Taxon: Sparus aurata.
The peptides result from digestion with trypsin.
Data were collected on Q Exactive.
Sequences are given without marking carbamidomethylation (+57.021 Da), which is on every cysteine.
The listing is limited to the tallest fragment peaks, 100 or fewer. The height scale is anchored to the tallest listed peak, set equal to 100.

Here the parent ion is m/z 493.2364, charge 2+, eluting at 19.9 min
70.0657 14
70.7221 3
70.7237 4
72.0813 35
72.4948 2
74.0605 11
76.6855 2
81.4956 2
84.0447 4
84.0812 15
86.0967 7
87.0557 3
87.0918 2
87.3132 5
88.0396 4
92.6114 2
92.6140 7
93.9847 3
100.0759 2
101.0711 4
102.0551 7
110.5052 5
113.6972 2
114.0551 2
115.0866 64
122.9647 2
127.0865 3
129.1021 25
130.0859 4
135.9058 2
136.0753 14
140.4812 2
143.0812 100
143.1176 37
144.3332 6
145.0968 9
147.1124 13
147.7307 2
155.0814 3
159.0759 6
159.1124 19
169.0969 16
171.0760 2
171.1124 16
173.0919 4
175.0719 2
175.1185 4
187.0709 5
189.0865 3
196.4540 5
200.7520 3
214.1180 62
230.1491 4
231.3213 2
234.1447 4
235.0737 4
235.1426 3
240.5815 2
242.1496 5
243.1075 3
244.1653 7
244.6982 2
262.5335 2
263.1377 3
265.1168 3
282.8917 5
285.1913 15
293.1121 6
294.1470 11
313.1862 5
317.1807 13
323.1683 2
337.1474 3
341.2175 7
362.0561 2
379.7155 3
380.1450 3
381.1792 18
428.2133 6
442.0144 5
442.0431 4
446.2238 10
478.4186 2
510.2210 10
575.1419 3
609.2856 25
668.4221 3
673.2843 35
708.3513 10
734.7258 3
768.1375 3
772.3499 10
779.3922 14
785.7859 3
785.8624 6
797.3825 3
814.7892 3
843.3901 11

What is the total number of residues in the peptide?
A total of 9 residues.

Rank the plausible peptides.
AAAVYESM(ox)K
Confidence: very strong
Also possible: nothing close

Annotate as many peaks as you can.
{"72.0813": "immonium V", "84.0447": "immonium E-H2O", "84.0812": "immonium K-NH3", "102.0551": "immonium E", "115.0866": "a2", "129.1021": "y1-H2O", "130.0859": "y1-NH3", "136.0753": "immonium Y", "143.0812": "b2", "143.1176": "internal AV-CO", "147.1124": "y1", "171.1124": "internal AV", "214.1180": "b3", "230.1491": "y2-CH4SO", "235.0737": "internal SM(ox)", "235.1426": "internal VY-CO", "242.1496": "internal AAV", "263.1377": "internal VY", "265.1168": "internal YE-CO", "285.1913": "a4", "293.1121": "internal YE", "294.1470": "y2", "313.1862": "b4", "317.1807": "y3-CH4SO", "337.1474": "y5(2+)", "380.1450": "internal YES", "381.1792": "y3", "446.2238": "y4-CH4SO", "510.2210": "y4", "609.2856": "y5-CH4SO", "673.2843": "y5", "708.3513": "y6-CH4SO", "772.3499": "y6", "779.3922": "y7-CH4SO", "843.3901": "y7"}

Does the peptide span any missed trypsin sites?
No missed cleavages.

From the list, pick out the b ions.
b2, b3 and b4.

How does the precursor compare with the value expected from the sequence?
The deviation from the calculated m/z of 493.2366 is -0.4 ppm.

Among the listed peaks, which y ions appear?
y1, y2, y3, y4, y5, y6 and y7.